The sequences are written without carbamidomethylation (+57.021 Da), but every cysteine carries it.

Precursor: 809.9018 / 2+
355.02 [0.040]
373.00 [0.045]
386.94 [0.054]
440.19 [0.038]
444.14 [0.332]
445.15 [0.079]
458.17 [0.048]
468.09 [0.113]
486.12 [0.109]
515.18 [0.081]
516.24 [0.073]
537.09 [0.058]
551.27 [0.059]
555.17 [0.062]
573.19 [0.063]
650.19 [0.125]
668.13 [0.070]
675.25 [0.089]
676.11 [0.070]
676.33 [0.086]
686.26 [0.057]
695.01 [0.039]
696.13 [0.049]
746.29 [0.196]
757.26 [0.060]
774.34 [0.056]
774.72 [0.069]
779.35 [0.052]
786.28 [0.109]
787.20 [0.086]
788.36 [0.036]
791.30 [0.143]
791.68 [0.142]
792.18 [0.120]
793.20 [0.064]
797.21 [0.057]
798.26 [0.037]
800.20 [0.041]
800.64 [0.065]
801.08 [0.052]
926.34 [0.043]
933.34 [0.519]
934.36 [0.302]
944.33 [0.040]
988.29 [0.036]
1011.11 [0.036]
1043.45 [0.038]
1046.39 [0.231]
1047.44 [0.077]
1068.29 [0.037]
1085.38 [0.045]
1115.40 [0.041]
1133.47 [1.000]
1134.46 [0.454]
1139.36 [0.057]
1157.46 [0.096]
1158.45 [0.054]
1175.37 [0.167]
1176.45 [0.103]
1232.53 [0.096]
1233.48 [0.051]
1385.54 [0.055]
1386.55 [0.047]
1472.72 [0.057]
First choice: IGDTVSIEECAPISK, almost certain, 99%
Modifications: only the fixed ones; Formula: C68H115N17O26S; Theoretical neutral mass: 1617.7920 Da; Mass error: -1.8 ppm; Matched intensity: 68%; Residues whose order the peaks leave open: I1-T4, P12-I13
Annotated peaks: 1133.47 y10; 933.34 y8; 1134.46 y10 iso1; 444.14 y4; 934.36 y8 iso1; 1046.39 y9; 1175.37 b11; 468.09 b5-H2O; 786.28 y7-H2O; 486.12 b5; 1176.45 b11 iso1; 1232.53 y11; 1157.46 b11-H2O; 675.25 y6; 515.18 y5; 445.15 y4 iso1; 1047.44 y9 iso1; 573.19 b6; 555.17 b6-H2O; 686.26 b7; 1472.72 b14; 797.21 b8-H2O; 1385.54 b13; 386.94 b4; 1158.45 b11-H2O iso1; 1233.48 y11 iso1; 458.17 a5; 1386.55 b13 iso1; 926.34 b9-H2O; 1115.40 y10-H2O; 944.33 b9; 798.26 b8-H2O iso1

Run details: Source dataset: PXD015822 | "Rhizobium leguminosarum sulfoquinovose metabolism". Sample species: Rhizobium cf. leguminosarum. Conditions of this sample: material: whole cell lysate; treatment: sulfoquinovose. The peptides come from proteins digested with trypsin. Spectra were recorded on LTQ Orbitrap Elite using CID fragmentation. MS2 resolution: low (0.5 m/z tolerance).